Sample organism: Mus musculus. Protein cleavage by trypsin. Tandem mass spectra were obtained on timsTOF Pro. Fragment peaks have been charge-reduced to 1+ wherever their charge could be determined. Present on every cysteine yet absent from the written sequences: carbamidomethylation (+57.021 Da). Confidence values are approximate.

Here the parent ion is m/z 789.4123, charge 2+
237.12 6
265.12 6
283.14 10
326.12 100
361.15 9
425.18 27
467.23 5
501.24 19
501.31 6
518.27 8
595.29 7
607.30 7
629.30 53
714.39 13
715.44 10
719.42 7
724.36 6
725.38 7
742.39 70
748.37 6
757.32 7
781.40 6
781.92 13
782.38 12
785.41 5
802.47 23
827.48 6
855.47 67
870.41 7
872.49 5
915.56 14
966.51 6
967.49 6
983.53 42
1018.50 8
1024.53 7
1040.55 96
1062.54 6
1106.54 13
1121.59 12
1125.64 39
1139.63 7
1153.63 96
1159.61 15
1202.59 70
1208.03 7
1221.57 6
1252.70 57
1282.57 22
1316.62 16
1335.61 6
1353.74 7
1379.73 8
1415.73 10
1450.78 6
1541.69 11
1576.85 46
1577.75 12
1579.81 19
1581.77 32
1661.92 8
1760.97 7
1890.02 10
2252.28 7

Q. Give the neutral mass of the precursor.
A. 1576.810 Da [(m/z − 1.00728) × 2].

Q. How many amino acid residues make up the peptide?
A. Its length is 13 residues.

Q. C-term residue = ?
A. It is cysteine (C).

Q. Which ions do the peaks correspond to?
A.
326.12	y2 +FC
425.18	y3 +V
595.29	y5 +GI
501.24	b4
629.30	b5 +Q
742.39	b6 +I
855.47	b7 +L
983.53	b8 +Q
1040.55	b9 +G
1153.63	b10 +I
1252.70	b11 +V
714.39	a6
827.48	a7
1125.64	a10

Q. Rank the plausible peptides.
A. SYLHQILQGIVFC (confidence 99%)

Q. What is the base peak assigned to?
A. That peak, m/z 326.12, is y2: the last 2 residues (FC), charge 1+.

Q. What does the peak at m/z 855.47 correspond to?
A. The peak at m/z 855.47 is assigned to b7, which represents the first 7 residues (SYLHQIL), charge 1+.

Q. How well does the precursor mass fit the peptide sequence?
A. Calc. m/z 789.4109, error +1.8 ppm.

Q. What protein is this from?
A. Cyclin-dependent kinase 1 (Cdk1, P11440), residues 107 to 119; the same sequence is also encoded elsewhere (other genes: 1).